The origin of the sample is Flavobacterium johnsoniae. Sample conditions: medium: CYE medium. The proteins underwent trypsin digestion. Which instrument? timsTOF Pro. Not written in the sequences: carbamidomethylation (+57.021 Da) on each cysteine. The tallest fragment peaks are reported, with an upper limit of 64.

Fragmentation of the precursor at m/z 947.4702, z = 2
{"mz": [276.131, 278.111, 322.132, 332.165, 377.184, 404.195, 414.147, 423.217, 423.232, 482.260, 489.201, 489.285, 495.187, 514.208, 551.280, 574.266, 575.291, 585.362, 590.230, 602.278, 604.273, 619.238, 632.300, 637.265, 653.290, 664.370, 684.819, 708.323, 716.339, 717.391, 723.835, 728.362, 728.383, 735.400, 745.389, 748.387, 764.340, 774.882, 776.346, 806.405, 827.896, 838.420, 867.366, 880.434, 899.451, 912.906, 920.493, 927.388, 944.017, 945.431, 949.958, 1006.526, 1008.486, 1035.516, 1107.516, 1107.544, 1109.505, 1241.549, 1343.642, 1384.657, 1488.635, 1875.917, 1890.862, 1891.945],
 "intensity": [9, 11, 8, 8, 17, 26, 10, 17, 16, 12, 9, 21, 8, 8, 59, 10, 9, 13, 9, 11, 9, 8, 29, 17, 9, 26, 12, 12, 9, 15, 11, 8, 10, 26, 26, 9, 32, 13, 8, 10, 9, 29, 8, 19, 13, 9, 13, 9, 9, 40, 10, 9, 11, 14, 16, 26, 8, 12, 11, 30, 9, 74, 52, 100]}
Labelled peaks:
404.195  b4
423.217  y3
551.280  y4
575.291  y10++
632.300  b6
664.370  y5
717.391  y6-H2O
728.362  b7-NH3
735.400  y6
745.389  b7
838.420  y15++
920.493  y8
1035.516  y9
1343.642  b13
Candidate: AFQGIDLNDGQAIQEFK 99%
Chemical formula: C84H128N22O28; Precursor mass error: -0.5 ppm; Intensity explained: 27%; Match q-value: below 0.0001; Source protein: Type I restriction enzyme endonuclease subunit (Fjoh_4396, A5FBL4); Position in protein: 803-819; Neutral mass: 1892.926 Da